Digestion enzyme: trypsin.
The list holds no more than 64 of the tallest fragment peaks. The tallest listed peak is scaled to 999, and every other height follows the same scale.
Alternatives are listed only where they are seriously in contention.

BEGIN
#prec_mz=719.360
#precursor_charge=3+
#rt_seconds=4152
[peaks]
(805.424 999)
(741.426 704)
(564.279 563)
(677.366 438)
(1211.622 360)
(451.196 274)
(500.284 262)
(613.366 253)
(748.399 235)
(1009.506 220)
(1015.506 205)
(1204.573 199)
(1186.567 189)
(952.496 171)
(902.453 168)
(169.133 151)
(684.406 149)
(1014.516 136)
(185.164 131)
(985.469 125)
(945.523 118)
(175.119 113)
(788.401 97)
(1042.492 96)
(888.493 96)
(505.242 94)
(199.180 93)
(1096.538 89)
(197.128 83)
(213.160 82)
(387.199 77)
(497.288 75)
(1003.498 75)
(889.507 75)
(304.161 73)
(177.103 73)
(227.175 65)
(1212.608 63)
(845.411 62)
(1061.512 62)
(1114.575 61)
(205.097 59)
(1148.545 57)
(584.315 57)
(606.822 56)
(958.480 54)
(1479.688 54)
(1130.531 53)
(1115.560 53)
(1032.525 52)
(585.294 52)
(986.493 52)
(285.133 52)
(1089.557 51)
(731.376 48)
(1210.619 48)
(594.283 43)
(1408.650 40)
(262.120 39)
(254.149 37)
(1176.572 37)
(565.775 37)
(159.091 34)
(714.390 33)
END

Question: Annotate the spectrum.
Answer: 175.12 [y1]; 304.16 [y2]; 451.20 [y3]; 564.28 [y4]; 677.37 [y5]; 748.40 [y6]; 805.42 [y7]; 952.50 [y8]; 1009.51 [y9]; 1096.54 [y10]; 213.16 [b2]; 497.29 [b4]; 584.32 [b5]; 731.38 [b6]; 788.40 [b7]; 902.45 [b9]; 1003.50 [b10]; 1204.57 [b13]; 1408.65 [b15]; 1479.69 [b16]; 387.20 [y3-CH4SO]; 500.28 [y4-CH4SO]; 613.37 [y5-CH4SO]; 684.41 [y6-CH4SO]; 741.43 [y7-CH4SO]; 888.49 [y8-CH4SO]; 1042.49 [b11-H2O]; 1186.57 [b13-H2O]; 185.16 [a2]; 1176.57 [a13]; 177.10 [int. FG-CO]; 199.18 [int. LL-CO]; 205.10 [int. FG]; 227.18 [int. LL]; 262.12 [int. FGG]; 285.13 [int. FH]

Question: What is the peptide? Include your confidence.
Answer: LVFHSFGGGTGSGFGALLM(+15.99)ER [99%]

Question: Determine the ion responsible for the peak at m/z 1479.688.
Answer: It is b16 at m/z 1479.688: the first 16 residues (LVFHSFGGGTGSGFGA), charge 1+.